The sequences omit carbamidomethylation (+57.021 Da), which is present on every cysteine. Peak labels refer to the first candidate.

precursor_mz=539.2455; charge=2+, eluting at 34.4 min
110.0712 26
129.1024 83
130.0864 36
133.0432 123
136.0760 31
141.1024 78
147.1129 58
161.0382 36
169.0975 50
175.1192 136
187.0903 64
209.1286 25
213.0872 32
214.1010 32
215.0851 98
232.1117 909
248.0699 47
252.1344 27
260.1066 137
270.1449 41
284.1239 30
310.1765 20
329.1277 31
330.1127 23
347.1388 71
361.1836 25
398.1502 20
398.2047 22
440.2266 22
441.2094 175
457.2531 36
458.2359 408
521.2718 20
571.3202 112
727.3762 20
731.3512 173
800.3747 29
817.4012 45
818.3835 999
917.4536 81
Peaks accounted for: y(7) at 818.3835, a(2) at 232.1117, y(4) at 458.2359, y(4)-17 at 441.2094, y(6) at 731.3512, b(2) at 260.1066, y(1) at 175.1192, a(1) at 133.0432, y(5) at 571.3202, y(8) at 917.4536, b(3) at 347.1388, internal SC at 248.0699, b(3)-18 at 329.1277, internal PGQ(deam) at 284.1239, y(7)-18 at 800.3747, y(3) at 361.1836, y(4)-18 at 440.2266
First choice: CVSCLPGQ(deam)R (almost certain)
PTMs: deamidation on Q8
Elemental formula: C42H72N14O15S2
Calculated monoisotopic mass: 1076.4743 Da
Mass error: +2.0 ppm
Share of listed intensity explained: 79%
Bond coverage: 7 of 8
Precursor neutral mass: 1076.476 Da

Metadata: Sample from Homo sapiens. Recorded for this sample: clinical group: histologically normal; time: adult; material: platelets; extract: SDS-PAGE gel protein fractionation; method: gel fractionation, LTQ Orbitrap Elite; fraction: 01. Cleavage enzyme: trypsin. Peptides were fragmented with HCD.